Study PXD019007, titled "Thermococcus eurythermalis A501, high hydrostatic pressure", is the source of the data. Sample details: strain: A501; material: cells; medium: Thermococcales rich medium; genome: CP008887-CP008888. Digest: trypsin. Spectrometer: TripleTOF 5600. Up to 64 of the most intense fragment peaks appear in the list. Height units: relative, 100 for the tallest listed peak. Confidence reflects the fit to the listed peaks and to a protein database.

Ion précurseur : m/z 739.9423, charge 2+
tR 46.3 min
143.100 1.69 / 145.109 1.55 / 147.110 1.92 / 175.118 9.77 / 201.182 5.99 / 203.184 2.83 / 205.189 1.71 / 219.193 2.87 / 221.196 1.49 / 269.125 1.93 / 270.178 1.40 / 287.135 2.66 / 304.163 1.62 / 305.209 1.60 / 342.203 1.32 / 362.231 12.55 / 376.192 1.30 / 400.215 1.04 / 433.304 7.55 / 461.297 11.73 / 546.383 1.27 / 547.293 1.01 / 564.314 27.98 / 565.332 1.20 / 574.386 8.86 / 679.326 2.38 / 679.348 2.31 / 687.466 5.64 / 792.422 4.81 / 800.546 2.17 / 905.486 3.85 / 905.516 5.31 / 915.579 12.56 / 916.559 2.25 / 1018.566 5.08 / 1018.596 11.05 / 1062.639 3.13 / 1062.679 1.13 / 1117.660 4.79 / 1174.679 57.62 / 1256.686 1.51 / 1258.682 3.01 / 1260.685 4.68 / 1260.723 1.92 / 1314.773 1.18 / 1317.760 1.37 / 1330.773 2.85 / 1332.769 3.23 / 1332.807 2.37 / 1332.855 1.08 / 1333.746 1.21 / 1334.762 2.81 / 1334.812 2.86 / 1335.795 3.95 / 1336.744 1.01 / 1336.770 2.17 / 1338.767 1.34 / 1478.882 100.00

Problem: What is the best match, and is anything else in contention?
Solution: [+304.2054]-GVILLDFIER, 0.99

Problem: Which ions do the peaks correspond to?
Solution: y1 175.118; y2 304.163; y4 564.314; y5 679.348; y6 792.422; y7 905.516; y8 1018.596; y9 1117.660; b1 362.231; b2 461.297; b3 574.386; b4 687.466; b5 800.546; b6 915.579; b7 1062.639; y2-NH3 287.135; y3-NH3 400.215; y4-NH3 547.293; a2 433.304; a3 546.383; parent 1478.882; int(LLD) 342.203; whole tag 305.209

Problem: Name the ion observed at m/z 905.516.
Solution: Ion y7 is the peak at m/z 905.516: the last 7 residues (LLDFIER), charge 1+.

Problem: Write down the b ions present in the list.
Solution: b1, b2, b3, b4, b5, b6 and b7.